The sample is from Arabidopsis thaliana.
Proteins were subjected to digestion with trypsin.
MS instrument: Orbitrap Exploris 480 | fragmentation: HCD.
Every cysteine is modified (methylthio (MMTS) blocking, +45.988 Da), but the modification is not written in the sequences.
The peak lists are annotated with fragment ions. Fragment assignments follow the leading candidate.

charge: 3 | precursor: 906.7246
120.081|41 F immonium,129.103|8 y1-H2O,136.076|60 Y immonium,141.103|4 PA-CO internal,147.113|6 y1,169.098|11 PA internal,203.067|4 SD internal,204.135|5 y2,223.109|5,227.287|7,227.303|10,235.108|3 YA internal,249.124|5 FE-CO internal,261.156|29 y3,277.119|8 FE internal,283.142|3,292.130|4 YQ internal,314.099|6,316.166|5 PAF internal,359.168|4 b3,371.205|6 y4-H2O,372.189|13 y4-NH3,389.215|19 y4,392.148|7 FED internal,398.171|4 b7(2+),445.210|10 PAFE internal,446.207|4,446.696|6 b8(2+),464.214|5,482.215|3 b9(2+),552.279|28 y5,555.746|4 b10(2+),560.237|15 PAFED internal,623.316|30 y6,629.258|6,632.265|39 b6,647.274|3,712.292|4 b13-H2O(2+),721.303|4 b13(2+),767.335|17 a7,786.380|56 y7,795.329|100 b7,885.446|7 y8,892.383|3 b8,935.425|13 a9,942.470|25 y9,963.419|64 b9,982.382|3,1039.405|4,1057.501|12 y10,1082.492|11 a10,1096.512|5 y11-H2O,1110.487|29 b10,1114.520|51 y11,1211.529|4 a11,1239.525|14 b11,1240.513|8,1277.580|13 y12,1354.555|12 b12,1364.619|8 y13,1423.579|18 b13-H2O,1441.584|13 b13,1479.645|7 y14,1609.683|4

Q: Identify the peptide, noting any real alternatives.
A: RSDSGEYPAFEDSYGDGVYAYQGGK 99%

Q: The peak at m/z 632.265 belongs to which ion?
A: m/z 632.265 corresponds to b6, i.e. the first 6 residues (RSDSGE), charge 1+.

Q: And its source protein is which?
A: Protein FREE1 (FREE1, Q9ASS2), residues 228 to 252; the same sequence is also encoded elsewhere (other genes: 3).

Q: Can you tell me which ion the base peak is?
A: The peak at m/z 795.329 is b7: the first 7 residues (RSDSGEY), charge 1+.

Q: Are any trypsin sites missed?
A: 1: after R1.